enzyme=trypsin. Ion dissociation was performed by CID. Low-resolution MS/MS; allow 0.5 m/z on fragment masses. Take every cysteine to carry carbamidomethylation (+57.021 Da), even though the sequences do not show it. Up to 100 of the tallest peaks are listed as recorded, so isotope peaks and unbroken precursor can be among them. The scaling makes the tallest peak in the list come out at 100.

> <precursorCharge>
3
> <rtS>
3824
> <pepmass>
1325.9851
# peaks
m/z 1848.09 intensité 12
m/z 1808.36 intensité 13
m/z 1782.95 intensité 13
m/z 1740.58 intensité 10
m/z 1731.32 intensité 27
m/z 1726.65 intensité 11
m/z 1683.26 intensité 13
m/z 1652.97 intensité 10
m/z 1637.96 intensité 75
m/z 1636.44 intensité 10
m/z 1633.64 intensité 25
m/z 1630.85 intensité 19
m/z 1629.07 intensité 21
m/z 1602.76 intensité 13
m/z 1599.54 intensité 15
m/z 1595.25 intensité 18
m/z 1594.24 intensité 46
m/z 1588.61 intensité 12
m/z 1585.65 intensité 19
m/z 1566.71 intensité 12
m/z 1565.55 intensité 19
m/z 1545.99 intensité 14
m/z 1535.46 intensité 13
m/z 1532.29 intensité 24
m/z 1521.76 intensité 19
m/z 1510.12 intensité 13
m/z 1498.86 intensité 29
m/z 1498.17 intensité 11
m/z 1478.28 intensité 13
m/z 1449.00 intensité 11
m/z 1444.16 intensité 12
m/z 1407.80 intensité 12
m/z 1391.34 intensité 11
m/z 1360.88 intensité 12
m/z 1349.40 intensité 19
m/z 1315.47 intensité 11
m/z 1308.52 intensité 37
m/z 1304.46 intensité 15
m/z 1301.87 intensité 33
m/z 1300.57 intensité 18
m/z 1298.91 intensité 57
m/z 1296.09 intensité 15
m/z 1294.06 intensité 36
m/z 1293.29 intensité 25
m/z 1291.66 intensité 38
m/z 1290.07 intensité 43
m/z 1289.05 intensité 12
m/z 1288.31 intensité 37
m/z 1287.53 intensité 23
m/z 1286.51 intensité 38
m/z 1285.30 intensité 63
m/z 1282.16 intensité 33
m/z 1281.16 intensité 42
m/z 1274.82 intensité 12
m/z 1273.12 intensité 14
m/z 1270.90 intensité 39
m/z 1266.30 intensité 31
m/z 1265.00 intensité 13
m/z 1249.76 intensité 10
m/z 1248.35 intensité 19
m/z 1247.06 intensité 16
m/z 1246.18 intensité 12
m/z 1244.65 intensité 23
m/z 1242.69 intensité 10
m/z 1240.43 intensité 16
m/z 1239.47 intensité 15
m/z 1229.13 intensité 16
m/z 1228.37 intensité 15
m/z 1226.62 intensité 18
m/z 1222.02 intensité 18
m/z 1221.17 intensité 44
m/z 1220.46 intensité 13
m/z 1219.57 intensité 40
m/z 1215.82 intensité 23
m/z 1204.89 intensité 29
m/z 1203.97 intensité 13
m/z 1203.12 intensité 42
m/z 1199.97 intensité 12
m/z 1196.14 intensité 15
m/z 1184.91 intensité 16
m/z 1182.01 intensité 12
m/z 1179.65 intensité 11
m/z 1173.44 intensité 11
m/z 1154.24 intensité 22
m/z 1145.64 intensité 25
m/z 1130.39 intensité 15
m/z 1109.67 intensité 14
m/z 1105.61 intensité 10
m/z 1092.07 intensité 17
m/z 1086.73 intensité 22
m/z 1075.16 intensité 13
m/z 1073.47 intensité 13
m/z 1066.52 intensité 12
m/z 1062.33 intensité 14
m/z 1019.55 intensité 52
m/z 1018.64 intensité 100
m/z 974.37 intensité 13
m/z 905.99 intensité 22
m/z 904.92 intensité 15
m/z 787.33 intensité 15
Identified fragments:
mz,ion
1219.57,y11
1203.12,y22++
1545.99,y29++
1594.24,y30++ +P
1637.96,y31++ +S
1221.17,y35+++
1630.85,b30++
1220.46,y11 M+1
Matches:
#1 EWSLGESPAGGEEQDKQNANSQLSTLFVEKPQTGSVK	0.90
PTMs: none | Formula: C170H267N47O63 | Monoisotopic mass: 3974.9134 Da | Precursor error: +5.0 ppm | Explained intensity: 14% | Bond coverage: 7 of 36 | Precursor neutral mass: 3974.933 Da | Residues whose order the peaks leave open: E1-W2, S3-E6, A9-D15, K16-L26, F27-K30, P31-K37